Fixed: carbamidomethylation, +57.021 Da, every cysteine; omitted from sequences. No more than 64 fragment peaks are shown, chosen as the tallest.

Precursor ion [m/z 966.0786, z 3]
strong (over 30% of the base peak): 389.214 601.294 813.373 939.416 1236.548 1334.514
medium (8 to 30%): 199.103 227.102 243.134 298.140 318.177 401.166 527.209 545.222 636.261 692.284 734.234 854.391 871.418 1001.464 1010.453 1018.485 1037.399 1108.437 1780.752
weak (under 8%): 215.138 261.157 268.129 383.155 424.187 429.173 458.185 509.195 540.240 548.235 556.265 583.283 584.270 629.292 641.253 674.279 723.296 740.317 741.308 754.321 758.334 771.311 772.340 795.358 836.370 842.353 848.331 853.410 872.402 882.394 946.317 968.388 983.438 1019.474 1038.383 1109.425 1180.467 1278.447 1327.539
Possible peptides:
  IEANQDTVFPTSDGSPEAGS(+79.97)PDPDAGNK	near certain, 99%
Modifications: phosphorylation on S20
Chemical formula: C117H179N32O52P
Calculated mass: 2895.2084 Da
Share of listed intensity explained: 76%
Bonds covered: 13 of 27
Protein's organism: Sordaria macrospora
Observed mass: 2895.214 Da
Stretches of unproven order: I1-E2, A3-Q5, D6-T7, P10-S15, P16-E17, G19-S20, P21-D22, P23-D24, N27-K28
Peak identities:
* 215.138 = a2
* 227.102 = int PE
* 243.134 = b2
* 261.157 = y2
* 298.140 = int PEA
* 318.177 = y3
* 389.214 = y4
* 401.166 = int PTSD
* 429.173 = int ANQD
* 458.185 = int PTSDG
* 545.222 = int PTSDGS
* 556.265 = b5
* 583.283 = y6-H2O
* 584.270 = y6-NH3
* 601.294 = y6
* 772.340 = b7
* 795.358 = y8-H2O
* 813.373 = y8
* 842.353 = y18-H3PO4++
* 853.410 = b8-H2O
* 854.391 = b8-NH3
* 871.418 = b8
* 882.394 = y9-H3PO4
* 939.416 = y10-H3PO4
* 1001.464 = b9-NH3
* 1010.453 = y11-H3PO4
* 1018.485 = b9
* 1037.399 = y10
* 1108.437 = y11
* 1236.548 = y13-H3PO4
* 1327.539 = y26++
* 1334.514 = y13
* 1780.752 = y19-H3PO4

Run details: The sample originates from Sordaria macrospora. Peptides were generated by digestion with trypsin.